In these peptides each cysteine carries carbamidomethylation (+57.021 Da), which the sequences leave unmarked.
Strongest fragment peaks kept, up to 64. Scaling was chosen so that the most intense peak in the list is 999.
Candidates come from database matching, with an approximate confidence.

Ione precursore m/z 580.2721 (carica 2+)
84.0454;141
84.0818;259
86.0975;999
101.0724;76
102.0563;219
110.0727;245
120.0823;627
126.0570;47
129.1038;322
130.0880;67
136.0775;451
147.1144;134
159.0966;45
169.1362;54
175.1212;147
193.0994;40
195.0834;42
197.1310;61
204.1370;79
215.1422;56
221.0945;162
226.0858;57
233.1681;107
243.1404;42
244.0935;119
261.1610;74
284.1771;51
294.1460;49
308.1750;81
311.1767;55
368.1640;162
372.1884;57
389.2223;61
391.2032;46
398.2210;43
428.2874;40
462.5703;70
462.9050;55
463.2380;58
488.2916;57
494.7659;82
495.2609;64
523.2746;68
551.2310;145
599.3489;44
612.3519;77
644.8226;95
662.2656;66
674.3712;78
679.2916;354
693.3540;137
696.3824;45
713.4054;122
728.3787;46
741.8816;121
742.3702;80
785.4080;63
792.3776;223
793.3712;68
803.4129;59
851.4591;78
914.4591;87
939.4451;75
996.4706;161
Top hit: YGFIQCSER (firm, 99%)
PTMs: only the fixed ones
Formula: C50H74N14O16S
Calculated monoisotopic mass: 1158.5128 Da
Precursor error: +14.5 ppm
Explained intensity: 54%
Bond coverage: 6 of 8
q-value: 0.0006
Source protein: Cold shock domain-containing protein E1 (CSDE1, O75534)
Observed mass: 1158.530 Da
Specificity: one end was not made by the enzyme
Order not shown by the fragments: C6-E8
Ions assigned: 84.0454 (Imm-E-18); 86.0975 (Imm-L/I); 101.0724 (Imm-Q); 102.0563 (Imm-E); 120.0823 (Imm-F); 136.0775 (Imm-Y); 175.1212 (y(1)); 193.0994 (a(2)); 221.0945 (b(2)); 233.1681 (int. FI-28); 261.1610 (int. FI); 368.1640 (b(3)); 389.2223 (int. FIQ); 463.2380 (b(4)-18); 551.2310 (y(4)); 662.2656 (y(5)-17); 679.2916 (y(5)); 792.3776 (y(6)); 939.4451 (y(7)); 996.4706 (y(8))

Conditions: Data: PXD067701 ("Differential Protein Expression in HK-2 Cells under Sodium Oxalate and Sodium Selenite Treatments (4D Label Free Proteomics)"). The sample was obtained from Homo sapiens. Sample conditions: strain: HK-2; material: cells. Digestion of the proteins employed trypsin. Instrument = Q Exactive; fragmentation = HCD.